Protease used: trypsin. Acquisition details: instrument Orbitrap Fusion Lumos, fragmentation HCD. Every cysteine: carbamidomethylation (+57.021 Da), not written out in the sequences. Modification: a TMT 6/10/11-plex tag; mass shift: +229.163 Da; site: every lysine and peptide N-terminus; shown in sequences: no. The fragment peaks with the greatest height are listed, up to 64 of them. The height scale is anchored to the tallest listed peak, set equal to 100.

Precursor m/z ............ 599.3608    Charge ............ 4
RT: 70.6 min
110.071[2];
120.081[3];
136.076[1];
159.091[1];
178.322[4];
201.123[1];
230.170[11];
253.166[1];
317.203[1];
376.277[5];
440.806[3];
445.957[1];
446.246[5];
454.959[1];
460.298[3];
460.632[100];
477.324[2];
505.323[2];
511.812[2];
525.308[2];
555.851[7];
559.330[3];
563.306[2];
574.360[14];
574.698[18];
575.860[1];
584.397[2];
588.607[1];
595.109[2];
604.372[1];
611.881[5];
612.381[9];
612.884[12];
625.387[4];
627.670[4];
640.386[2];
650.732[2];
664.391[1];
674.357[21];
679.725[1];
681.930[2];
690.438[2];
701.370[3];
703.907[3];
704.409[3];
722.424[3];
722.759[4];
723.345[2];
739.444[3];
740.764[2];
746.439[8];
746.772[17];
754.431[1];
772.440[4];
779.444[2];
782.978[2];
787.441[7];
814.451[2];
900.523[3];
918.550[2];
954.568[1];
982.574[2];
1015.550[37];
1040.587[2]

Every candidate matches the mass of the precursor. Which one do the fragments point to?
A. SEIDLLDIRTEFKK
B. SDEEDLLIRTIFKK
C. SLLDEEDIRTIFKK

A fits best. The b and y ions that match come to 15 for A, 4 for B and 5 for C.

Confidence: very high, 99%
Ions assigned:
- 376.277: y1
- 440.806: y3²⁺
- 505.323: y4²⁺
- 555.851: y5²⁺
- 690.438: y7²⁺
- 460.632: y7³⁺
- 574.360: y10³⁺
- 918.550: y11²⁺
- 317.203: b1
- 446.246: b2
- 559.330: b3
- 674.357: b4
- 787.441: b5
- 900.523: b6
- 1015.550: b7
- 625.387: y6-NH3²⁺
- 681.930: y7-NH3²⁺
- 739.444: y8-NH3²⁺
- 595.109: p-NH3⁴⁺
- 120.081: imm(F)
- 230.170: tag ion
- 574.698: y10³⁺ 13C